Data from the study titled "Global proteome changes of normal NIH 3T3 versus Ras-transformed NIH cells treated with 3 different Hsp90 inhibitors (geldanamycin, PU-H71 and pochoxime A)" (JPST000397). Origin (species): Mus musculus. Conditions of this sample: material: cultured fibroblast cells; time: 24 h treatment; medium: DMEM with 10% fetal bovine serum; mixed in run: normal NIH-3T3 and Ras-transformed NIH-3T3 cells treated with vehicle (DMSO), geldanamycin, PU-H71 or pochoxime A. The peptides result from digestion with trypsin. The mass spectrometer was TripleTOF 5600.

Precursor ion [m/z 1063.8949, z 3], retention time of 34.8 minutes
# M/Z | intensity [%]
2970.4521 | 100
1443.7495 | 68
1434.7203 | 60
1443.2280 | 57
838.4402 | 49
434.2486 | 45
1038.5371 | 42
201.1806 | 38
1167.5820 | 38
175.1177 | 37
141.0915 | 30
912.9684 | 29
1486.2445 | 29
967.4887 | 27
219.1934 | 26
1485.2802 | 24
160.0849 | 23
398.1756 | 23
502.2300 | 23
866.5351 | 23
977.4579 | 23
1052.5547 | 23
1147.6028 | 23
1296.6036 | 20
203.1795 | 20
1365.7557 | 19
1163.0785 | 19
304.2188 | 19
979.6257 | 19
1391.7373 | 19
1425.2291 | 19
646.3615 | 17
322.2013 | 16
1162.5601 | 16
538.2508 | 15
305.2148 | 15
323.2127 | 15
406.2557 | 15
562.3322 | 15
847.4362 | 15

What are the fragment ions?
175.1177 = y1 +R | 838.4402 = y7 | 967.4887 = y8 +E | 1038.5371 = y9 +A | 1167.5820 = y10 +E | 1296.6036 = y11 +E | 847.4362 = y14++ +LQR | 977.4579 = y16++ +EM | 1162.5601 = y19++ +LQE | 434.2486 = b1 +(itraq8)-E | 979.6257 = b3 +K(itraq8)L | 1434.7203 = b19++ | 406.2557 = a1 | 502.2300 = EMLQ internal

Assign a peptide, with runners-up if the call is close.
(itraq8)-EK(itraq8)LQEEMLQREEAESTLQSFR (very high, 99%)

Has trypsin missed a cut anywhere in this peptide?
2 in total, after K2 and R10.

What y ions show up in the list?
y1, y7, y8, y9, y10, y11, y14, y16 and y19.

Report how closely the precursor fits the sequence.
Since the calculated m/z is 1063.8938, the error works out to +1.0 ppm.

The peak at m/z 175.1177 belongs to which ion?
m/z 175.1177, ion y1, the last residue (R), charge 1+.